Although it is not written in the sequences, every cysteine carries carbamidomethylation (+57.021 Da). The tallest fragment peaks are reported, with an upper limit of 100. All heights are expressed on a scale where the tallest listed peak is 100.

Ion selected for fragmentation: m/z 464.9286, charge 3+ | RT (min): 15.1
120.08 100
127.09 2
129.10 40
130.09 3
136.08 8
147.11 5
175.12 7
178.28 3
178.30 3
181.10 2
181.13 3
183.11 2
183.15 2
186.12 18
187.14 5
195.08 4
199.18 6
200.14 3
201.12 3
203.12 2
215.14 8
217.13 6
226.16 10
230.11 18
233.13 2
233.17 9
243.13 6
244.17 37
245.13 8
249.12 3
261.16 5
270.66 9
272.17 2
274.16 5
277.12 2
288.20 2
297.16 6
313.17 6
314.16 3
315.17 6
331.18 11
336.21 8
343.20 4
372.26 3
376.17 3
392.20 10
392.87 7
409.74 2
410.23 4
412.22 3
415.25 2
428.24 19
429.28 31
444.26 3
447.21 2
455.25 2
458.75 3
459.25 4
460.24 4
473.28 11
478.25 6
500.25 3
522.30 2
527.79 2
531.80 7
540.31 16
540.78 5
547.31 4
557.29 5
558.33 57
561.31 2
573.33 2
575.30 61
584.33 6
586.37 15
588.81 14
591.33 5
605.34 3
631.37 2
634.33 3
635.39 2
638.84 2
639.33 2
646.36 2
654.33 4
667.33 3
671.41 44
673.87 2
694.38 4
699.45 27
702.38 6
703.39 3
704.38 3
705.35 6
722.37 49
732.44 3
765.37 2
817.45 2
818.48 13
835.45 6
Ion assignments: 147.11 y1 | 244.17 y2 | 372.26 y3 | 429.28 y4 | 558.33 y5 | 671.41 y6 | 336.21 y6++ | 818.48 y7 | 409.74 y7++ | 531.80 y9++ | 200.14 b2 | 331.18 b3 | 428.24 b4 | 575.30 b5 | 722.37 b6 | 835.45 b7 | 129.10 y1-H2O | 130.09 y1-NH3 | 226.16 y2-H2O | 270.66 y5-H2O++ | 588.81 y10-NH3++ | 183.11 b2-NH3 | 313.17 b3-H2O | 314.16 b3-NH3 | 557.29 b5-H2O | 705.35 b6-NH3 | 817.45 b7-H2O | 547.31 a5 | 694.38 a6 | 459.25 parent-NH3+++ | 186.12 int. GK | 215.14 int. LE-CO | 217.13 int. PF-CO | 233.17 int. FL-CO | 243.13 int. LE | 245.13 int. PF | 261.16 int. FL | 297.16 int. EGK-H2O | 315.17 int. EGK | 376.17 int. MPF | 392.20 int. PFF | 412.22 int. EGKP | 447.21 int. AMPF | 634.33 int. PFFLE | 120.08 Imm-F
Best candidate: KAMPFFLEGKPK
How sure: 99%
Molecular formula: C67H105N15O15S | Mass error: +0.3 ppm | Cleavages seen: 10 of 11 | Protein match: Tudor domain-containing protein 7 (Tdrd7, Q8K1H1)

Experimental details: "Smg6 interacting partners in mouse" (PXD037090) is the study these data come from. Species: Mus musculus. Conditions of this sample: material: chromatoid body from testis; genotype: control (Smg6 floxed, Ngn3-Cre negative); extract: DDX4 immunoprecipitation (chromatoid body isolation). Proteolytic enzyme: trypsin. Mass spectrometer: LTQ Orbitrap Elite. Fragmentation method: HCD.